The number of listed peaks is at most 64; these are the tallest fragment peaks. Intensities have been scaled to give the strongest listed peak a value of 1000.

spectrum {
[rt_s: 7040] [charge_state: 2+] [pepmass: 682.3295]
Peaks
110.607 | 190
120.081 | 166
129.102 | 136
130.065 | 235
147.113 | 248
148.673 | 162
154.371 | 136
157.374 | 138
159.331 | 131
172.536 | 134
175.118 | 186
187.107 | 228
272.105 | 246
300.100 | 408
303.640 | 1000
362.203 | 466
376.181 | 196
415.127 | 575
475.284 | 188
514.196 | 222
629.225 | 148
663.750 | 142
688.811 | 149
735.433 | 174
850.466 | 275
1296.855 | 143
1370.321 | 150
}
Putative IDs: {"C(pyrocam)GVDVDFLISQK": "likely, 70%", "something else": "long shot, 30%"}
Ions assigned:
147.113 → y1
362.203 → y3
475.284 → y4
735.433 → y6
850.466 → y7
300.100 → b3
415.127 → b4
514.196 → b5
629.225 → b6
129.102 → y1-H2O
272.105 → a3
120.081 → immonium F

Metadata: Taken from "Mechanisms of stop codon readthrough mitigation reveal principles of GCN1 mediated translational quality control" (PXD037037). Organisms in this study: Caenorhabditis elegans and Homo sapiens. The protein sample was treated with trypsin for digestion. Instrument: Q Exactive HF; fragmentation: HCD.